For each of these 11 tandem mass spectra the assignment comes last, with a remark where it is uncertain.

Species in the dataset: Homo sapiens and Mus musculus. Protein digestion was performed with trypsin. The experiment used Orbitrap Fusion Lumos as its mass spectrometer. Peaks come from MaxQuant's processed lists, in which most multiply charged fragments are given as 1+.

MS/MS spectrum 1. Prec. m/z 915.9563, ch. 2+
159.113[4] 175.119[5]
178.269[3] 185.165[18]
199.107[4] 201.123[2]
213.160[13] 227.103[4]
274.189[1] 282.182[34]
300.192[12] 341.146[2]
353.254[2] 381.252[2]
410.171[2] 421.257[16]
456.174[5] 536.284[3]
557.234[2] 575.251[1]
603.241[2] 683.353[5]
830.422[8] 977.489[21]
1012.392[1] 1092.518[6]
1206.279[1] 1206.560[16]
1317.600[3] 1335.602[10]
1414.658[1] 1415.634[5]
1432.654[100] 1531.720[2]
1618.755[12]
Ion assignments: 175.119: y1 +R, 274.189: y2 +V, 421.257: y3 +F, 536.284: y4 +D, 683.353: y5 +F, 830.422: y6 +F, 977.489: y7 +F, 1092.518: y8 +D, 1206.560: y9 +N, 1335.602: y10 +E, 1432.654: y11 +P, 1531.720: y12 +V, 1618.755: y13 +S, 213.160: b2 +VL, 300.192: b3 +S, 1317.600: y10-H2O, 1415.634: y11-NH3, 282.182: b3-H2O, 381.252: b4-H2O, 185.165: a2, 199.107: internal PE-CO, 201.123: internal LS, 227.103: internal PE, 341.146: internal PEN, 410.171: internal DFF, 456.174: internal PEND, 603.241: internal PENDF
Candidates, best first:
- VLSVPENDFFFDFVR, about even
- VISVPENDFFFDFVR, about even
Leucine and isoleucine cannot be told apart here.

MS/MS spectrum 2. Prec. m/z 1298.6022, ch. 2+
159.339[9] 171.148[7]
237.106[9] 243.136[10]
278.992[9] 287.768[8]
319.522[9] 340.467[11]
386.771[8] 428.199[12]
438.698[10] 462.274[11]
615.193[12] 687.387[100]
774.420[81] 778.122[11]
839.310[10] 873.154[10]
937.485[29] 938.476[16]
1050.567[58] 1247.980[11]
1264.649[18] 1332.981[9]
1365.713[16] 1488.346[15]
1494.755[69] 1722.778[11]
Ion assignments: 462.274: y4, 687.387: y6 +PQ, 774.420: y7 +S, 937.485: y8 +Y, 1050.567: y9 +L, 1365.713: y12 +TDV, 1494.755: y13 +E, 243.136: b2 +LE, 428.199: internal PQMA
Candidates, best first:
- LENEGSDEDIETDVLYSPQMALK, highly likely
Explained intensity: 66%
Cleavages seen: 8 of 22

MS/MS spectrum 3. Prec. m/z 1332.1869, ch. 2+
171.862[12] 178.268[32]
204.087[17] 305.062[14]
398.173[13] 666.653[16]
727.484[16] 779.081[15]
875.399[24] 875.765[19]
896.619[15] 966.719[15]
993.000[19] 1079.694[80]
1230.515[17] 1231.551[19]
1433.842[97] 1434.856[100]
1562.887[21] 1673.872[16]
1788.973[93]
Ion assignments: 727.484: y6, 1079.694: y10, 1433.842: y13 +PQE, 1562.887: y14 +E, 1788.973: y16 +PE, 875.399: b9, 1230.515: b12 +PEE, 1434.856: y13 isotope
Candidates, best first:
- LAGTGLC[Carbamidomethyl]SDPEEPQEPAAIIVNLLR, about even

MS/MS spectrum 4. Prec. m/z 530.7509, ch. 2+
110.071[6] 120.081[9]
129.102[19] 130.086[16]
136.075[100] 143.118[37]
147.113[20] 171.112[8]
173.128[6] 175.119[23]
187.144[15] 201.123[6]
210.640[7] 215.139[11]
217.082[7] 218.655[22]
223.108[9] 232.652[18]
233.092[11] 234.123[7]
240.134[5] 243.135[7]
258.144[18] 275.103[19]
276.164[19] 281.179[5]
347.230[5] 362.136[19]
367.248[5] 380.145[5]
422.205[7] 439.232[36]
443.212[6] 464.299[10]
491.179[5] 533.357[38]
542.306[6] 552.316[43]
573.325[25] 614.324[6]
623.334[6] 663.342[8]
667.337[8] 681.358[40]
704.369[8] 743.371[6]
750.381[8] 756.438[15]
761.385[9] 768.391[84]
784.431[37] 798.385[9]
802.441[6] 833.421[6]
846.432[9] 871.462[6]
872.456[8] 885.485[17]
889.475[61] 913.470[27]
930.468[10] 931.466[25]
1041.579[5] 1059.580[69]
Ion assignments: 175.119: y1 +R, 276.164: y2 +T, 439.232: y3 +Y, 552.316: y4 +L, 681.358: y5 +E, 768.391: y6 +S, 931.466: y7 +Y, 380.145: b3 +[Acetyl]-SYS, 422.205: y3-NH3, 663.342: y5-H2O, 750.381: y6-H2O, 275.103: b2-H2O, 362.136: b3-H2O, 491.179: b4-H2O, 136.075: imm. Y
Candidates, best first:
- [Acetyl]-SYSELYTR, almost certain
Explained intensity: 39%
Cleavages seen: 7 of 7

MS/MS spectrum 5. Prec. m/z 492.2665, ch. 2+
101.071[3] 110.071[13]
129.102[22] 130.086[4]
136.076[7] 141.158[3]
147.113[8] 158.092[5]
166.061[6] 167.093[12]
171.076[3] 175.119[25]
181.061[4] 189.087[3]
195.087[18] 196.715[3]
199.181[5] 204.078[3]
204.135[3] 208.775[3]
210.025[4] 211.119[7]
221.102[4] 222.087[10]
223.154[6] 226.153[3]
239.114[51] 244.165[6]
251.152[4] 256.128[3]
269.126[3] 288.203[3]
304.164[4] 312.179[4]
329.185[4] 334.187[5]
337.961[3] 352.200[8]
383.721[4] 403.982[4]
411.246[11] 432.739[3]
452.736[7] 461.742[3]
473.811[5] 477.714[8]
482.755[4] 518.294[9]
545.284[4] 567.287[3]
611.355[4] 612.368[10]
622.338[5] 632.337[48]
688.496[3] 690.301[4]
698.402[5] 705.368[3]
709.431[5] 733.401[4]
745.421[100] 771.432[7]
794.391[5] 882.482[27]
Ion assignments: 175.119: y1 +R, 304.164: y2 +E, 518.294: y4 +TL, 632.337: y5 +N, 745.421: y6 +L, 882.482: y7 +H, 239.114: b2 +TH, 352.200: b3 +L, 567.287: b5 +NT, 158.092: y1-NH3, 432.739: y7-H2O++, 221.102: b2-H2O, 334.187: b3-H2O, 211.119: a2, 223.154: internal HL-CO, 251.152: internal HL, 329.185: internal LNT, 110.071: imm. H
Candidates, best first:
- THLNTLER, almost certain
Explained intensity: 56%
Cleavages seen: 7 of 7

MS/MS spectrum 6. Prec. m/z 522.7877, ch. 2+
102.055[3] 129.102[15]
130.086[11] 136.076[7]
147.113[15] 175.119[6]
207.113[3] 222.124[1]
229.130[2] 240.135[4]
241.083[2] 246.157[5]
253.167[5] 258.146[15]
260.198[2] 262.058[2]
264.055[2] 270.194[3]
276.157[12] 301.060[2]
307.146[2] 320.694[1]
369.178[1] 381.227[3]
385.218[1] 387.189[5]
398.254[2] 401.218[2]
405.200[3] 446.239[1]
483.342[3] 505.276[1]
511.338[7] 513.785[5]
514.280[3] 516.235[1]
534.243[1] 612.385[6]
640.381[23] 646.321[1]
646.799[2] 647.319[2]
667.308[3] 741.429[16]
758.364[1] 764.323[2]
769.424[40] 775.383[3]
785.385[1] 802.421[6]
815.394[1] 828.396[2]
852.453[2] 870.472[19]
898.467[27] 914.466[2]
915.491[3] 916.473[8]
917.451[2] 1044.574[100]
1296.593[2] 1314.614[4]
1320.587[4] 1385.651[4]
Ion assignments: 147.113: y1 +K, 276.157: y2 +E, 405.200: y3 +E, 534.243: y4 +E, 775.383: y6 +QL, 270.194: b2 +IR, 398.254: b3 +Q, 511.338: b4 +L, 640.381: b5 +E, 320.694: b5++, 769.424: b6 +E, 385.218: b6++, 898.467: b7 +E, 129.102: y1-H2O, 130.086: y1-NH3, 258.146: y2-H2O, 387.189: y3-H2O, 516.235: y4-H2O, 758.364: y6-NH3, 914.466: y7-NH3, 253.167: b2-NH3, 381.227: b3-NH3, 483.342: a4, 612.385: a5, 741.429: a6, 870.472: a7, 513.785: precursor-H2O++, 514.280: precursor-NH3++, 1044.574: precursor, 102.055: imm. E
Candidates, best first:
- IRQLEEEK, almost certain
Explained intensity: 79%
Cleavages seen: 6 of 7

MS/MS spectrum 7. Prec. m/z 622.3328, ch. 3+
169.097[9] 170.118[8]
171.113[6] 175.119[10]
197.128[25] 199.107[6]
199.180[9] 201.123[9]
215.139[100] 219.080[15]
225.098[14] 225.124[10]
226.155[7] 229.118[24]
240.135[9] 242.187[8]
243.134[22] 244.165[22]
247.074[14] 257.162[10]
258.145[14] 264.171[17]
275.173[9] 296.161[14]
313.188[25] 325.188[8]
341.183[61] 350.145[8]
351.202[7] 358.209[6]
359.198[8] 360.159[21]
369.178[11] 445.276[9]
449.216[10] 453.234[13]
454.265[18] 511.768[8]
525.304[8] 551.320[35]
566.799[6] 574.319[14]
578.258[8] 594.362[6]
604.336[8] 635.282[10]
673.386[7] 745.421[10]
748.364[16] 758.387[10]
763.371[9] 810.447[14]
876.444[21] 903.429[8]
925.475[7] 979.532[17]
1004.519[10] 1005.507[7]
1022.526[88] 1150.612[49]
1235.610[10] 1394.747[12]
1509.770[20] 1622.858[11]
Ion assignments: 275.173: y2 +QK, 445.276: y4 +GI, 574.319: y5 +E, 673.386: y6 +V, 810.447: y7 +H, 925.475: y8 +D, 1022.526: y9 +P, 511.768: y9++, 1150.612: y10 +K, 1394.747: y12 +MI, 1509.770: y13 +D, 1622.858: y14 +I, 243.134: b2 +EI, 257.162: y2-H2O, 258.145: y2-NH3, 1004.519: y9-H2O, 1005.507: y9-NH3, 225.124: b2-H2O, 453.234: b4-H2O, 215.139: a2, 171.113: internal GI, 201.123: internal ID-CO, 219.080: internal DM-CO, 226.155: internal KP, 229.118: internal ID, 242.187: internal IK, 247.074: internal DM, 341.183: internal KPD, 350.145: internal PDH, 360.159: internal IDM, 449.216: internal PDHV, 454.265: internal IKPD, 578.258: internal PDHVE, 635.282: internal PDHVEG
Candidates, best first:
- EIIDMIKPDHVEGIQK, almost certain
Explained intensity: 64%
Cleavages seen: 11 of 15

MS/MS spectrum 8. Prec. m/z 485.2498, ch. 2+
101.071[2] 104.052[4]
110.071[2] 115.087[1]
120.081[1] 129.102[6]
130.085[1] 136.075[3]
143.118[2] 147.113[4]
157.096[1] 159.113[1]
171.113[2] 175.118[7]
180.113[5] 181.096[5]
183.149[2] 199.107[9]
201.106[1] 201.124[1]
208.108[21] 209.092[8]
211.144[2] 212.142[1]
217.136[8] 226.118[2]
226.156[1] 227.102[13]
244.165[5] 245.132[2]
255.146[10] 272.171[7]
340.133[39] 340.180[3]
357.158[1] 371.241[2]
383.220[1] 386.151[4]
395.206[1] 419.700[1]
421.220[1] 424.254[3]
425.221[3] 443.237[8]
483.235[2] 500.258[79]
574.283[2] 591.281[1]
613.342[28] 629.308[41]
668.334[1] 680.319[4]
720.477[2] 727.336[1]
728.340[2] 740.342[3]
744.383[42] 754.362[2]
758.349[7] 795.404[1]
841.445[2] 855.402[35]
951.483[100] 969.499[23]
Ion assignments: 175.118: y1 +R, 272.171: y2 +P, 443.237: y4 +GN, 500.258: y5 +G, 613.342: y6 +L, 744.383: y7 +M, 841.445: y8 +P, 421.220: y8++, 226.118: b2 +QP, 357.158: b3 +M, 255.146: y2-NH3, 483.235: y5-NH3, 208.108: b2-H2O, 209.092: b2-NH3, 340.133: b3-NH3, 680.319: b7-H2O, 101.071: a1, 969.499: precursor, 143.118: internal LG-CO, 171.113: internal LG, 217.136: internal ML-CO, 245.132: internal ML, 104.052: imm. M
Candidates, best first:
- QPMLGGNPR, almost certain
Explained intensity: 52%
Cleavages seen: 7 of 8

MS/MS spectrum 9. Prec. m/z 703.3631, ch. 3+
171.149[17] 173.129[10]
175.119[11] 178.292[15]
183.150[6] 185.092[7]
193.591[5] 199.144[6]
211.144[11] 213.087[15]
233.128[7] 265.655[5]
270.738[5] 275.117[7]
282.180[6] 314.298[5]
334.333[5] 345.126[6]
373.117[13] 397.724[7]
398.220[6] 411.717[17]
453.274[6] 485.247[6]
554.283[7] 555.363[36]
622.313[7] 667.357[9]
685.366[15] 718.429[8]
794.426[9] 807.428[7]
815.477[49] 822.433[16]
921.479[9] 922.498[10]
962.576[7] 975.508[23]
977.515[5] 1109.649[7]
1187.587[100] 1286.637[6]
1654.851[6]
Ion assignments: 175.119: y1 +R, 555.363: y5, 718.429: y6 +Y, 815.477: y7 +P, 975.508: y8 +C[Carbamidomethyl], 1187.587: y10 +PD, 1286.637: y11 +V, 685.366: b6, 822.433: b7 +H, 411.717: b7++, 921.479: b8 +V, 667.357: b6-H2O, 173.129: a2, 794.426: a7, 183.150: internal PL-CO, 185.092: internal PD-CO, 211.144: internal PL, 213.087: internal PD, 373.117: internal PDC[Carbamidomethyl], 398.220: internal FLH, 485.247: internal HSFL
Candidates, best first:
- VTHSFLHVPDC[Carbamidomethyl]PYPLLGR, highly likely
Explained intensity: 71%
Cleavages seen: 8 of 17

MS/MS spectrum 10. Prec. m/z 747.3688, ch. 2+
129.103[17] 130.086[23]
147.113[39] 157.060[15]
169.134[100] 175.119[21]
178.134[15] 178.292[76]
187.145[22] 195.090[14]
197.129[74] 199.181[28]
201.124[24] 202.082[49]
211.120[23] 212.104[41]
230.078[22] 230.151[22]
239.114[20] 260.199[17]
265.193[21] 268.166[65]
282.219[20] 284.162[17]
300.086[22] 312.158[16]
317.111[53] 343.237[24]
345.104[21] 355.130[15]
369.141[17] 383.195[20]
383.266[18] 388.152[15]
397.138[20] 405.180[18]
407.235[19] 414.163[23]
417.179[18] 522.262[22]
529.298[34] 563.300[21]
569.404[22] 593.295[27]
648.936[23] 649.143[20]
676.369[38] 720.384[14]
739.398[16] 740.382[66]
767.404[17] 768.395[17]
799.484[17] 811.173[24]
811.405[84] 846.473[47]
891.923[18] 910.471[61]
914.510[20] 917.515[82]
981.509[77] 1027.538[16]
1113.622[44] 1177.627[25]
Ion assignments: 147.113: y1 +K, 260.199: y2 +L, 407.235: y3 +M[Oxidation], 522.262: y4 +D, 593.295: y5 +A, 811.405: y7 +AF, 910.471: y8 +V, 981.509: y9 +A, 1177.627: y11 +PV, 202.082: b2 +SN, 317.111: b3 +D, 414.163: b4 +P, 129.103: y1-H2O, 130.086: y1-NH3, 343.237: y3-CH4SO, 529.298: y5-CH4SO, 676.369: y6-CH4SO, 846.473: y8-CH4SO, 917.515: y9-CH4SO, 300.086: b3-NH3, 397.138: b4-NH3, 268.166: internal PVA, 312.158: internal DPV, 383.195: internal DPVA, 405.180: internal AFAD
Candidates, best first:
- SNDPVAVAFADM[Oxidation]LK, almost certain
Explained intensity: 47%
Cleavages seen: 11 of 13

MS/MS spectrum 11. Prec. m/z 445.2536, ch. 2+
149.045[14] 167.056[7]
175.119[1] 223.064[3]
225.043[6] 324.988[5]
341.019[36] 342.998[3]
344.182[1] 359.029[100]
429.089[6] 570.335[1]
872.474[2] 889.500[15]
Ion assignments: 175.119: y1 +R, 570.335: y5, 889.500: precursor
Candidates, best first:
- RYPGIQR, highly likely
Explained intensity: 9%
Cleavages seen: 2 of 6